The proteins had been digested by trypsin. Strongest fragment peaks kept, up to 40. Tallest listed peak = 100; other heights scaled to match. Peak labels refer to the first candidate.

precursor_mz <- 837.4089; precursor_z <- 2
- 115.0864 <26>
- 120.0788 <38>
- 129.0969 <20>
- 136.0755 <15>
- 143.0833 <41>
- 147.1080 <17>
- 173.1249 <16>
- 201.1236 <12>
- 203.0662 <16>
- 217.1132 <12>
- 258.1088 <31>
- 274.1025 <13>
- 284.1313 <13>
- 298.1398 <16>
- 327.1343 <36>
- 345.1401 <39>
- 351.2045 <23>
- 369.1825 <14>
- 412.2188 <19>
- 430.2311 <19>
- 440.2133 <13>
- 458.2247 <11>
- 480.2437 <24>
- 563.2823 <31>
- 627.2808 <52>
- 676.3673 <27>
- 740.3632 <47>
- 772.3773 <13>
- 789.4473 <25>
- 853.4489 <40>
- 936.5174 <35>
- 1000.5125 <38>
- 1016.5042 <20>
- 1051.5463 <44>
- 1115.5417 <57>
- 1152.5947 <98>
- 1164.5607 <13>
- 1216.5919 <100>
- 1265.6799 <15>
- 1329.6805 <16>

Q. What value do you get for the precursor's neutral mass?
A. 1672.803 Da; that is (m/z − 1.00728) times 2.

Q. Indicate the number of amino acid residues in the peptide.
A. Residue count: 15.

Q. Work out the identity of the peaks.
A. y(3)+ = 351.2045; y(4)+ = 480.2437; y(5)+ = 627.2808; y(6)+ = 740.3632; y(7)+ = 853.4489; y(8)+ = 1000.5125; y(9)+ = 1115.5417; y(10)+ = 1216.5919; y(11)+ = 1329.6805; b(2)+ = 143.0833; b(3)+ = 258.1088; b(4)+ = 345.1401; b(5)+ = 458.2247; y(5)-CH4SO+ = 563.2823; y(6)-CH4SO+ = 676.3673; y(7)-CH4SO+ = 789.4473; y(8)-CH4SO+ = 936.5174; y(9)-CH4SO+ = 1051.5463; y(10)-CH4SO+ = 1152.5947; y(11)-CH4SO+ = 1265.6799; b(4)-H2O+ = 327.1343; b(5)-H2O+ = 440.2133; a(2)+ = 115.0864; a(5)+ = 430.2311; int(SL) = 201.1236; int(DS) = 203.0662; int(ADS) = 274.1025; imm F = 120.0788

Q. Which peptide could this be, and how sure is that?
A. AADSLTDFLIM(+15.99)EGFK
Reliability: very strong

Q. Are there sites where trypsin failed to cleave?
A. Missed cleavages: none.

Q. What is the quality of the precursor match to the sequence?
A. The calculated m/z is 837.4082, so the error is +0.8 ppm.